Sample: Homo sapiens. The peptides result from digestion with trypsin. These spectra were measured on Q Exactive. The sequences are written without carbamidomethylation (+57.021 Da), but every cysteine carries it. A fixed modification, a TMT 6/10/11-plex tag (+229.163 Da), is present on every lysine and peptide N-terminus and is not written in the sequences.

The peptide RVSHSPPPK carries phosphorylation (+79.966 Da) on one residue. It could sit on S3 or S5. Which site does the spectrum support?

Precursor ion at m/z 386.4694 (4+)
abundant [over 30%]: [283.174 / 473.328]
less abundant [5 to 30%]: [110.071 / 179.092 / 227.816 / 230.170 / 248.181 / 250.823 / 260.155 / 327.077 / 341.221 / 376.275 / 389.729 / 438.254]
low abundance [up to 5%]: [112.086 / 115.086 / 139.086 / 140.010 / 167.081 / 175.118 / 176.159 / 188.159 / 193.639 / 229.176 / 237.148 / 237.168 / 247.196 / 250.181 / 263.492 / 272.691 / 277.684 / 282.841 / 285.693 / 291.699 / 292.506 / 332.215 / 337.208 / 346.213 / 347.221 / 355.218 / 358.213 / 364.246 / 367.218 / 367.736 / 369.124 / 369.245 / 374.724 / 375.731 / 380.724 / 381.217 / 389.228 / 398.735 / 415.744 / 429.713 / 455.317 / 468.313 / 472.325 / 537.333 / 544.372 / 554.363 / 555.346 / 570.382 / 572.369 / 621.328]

The site turns out to be S5: RVSHS[+79.9663]PPPK. When tested against b4^3 at 237.148, b4^2 at 355.218 and b3 at 572.369, the placement at S5 holds and the placement at S3 does not.

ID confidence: 90%
Other possibilities: RVS[+79.9663]HSPPPK [10%]
Peak labels for the leading candidate: H immonium (110.071) | R-NH3 immonium (112.086) | b1^2 (193.639) | tag ion (230.170) | b4^3 (237.148) | y2^2 (237.168) | b3-H2O^2 (277.684) | y3^2 (285.693) | b4-H2O^2 (346.213) | b4^2 (355.218) | y1 (376.275) | b5-H3PO4^2 (389.729) | b5-H2O^2 (429.713) | b6-H3PO4^2 (438.254) | y2-H2O (455.317) | b2-NH3 (468.313) | y2 (473.328) | a3 (544.372) | b3-H2O (554.363) | b3-NH3 (555.346) | y3 (570.382) | b3 (572.369)